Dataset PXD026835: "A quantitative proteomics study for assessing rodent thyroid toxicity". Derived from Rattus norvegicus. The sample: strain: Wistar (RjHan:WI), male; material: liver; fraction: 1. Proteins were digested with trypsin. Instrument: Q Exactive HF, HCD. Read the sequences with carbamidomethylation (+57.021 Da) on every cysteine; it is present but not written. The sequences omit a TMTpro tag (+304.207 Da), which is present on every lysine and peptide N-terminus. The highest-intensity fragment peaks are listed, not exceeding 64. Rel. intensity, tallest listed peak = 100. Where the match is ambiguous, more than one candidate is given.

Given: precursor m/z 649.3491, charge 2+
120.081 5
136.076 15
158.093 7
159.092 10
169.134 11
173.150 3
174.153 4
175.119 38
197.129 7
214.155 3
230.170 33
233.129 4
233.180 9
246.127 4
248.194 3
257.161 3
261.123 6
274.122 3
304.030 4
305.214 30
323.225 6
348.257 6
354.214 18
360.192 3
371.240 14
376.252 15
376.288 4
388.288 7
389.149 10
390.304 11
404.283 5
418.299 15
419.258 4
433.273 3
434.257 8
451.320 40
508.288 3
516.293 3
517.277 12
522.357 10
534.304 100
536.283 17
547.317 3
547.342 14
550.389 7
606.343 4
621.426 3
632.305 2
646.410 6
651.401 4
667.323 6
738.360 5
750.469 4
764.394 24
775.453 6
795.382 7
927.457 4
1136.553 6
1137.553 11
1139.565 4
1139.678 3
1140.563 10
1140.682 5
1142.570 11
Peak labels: 136.076 [immonium Y] | 158.093 [y1-NH3] | 169.134 [int PV-CO] | 175.119 [y1] | 197.129 [int PV] | 233.129 [int YP-CO] | 246.127 [int CL-CO] | 257.161 [y2-NH3] | 261.123 [int YP] | 274.122 [int CL] | 305.214 [cleaved tag] | 348.257 [a1] | 354.214 [y3-NH3] | 360.192 [int YPV] | 371.240 [y3] | 376.252 [b1] | 389.149 [int CLD] | 508.288 [a2] | 516.293 [y4-H2O] | 517.277 [y4-NH3] | 534.304 [y4] | 536.283 [b2] | 632.305 [y5-NH3] | 764.394 [b4] | 927.457 [b5]
Rank 1: ACLDYPVR, 0.99
Modifications: only the fixed ones
Chemical formula: C51[13C]7H93N13[15N]2O16S
Monoisotopic mass: 1296.6821 Da
Mass error: +1.2 ppm
Matched intensity: 54%
Backbone bonds with an ion: 5 of 7
Protein match: Pituitary tumor-transforming gene 1 protein-interacting protein (Pttg1ip, Q6P767)
Position in protein: 62-69
Species: Rattus norvegicus
Observed mass: 1296.684 Da
Order not fixed by the main ion series: L3-D4, P6-V7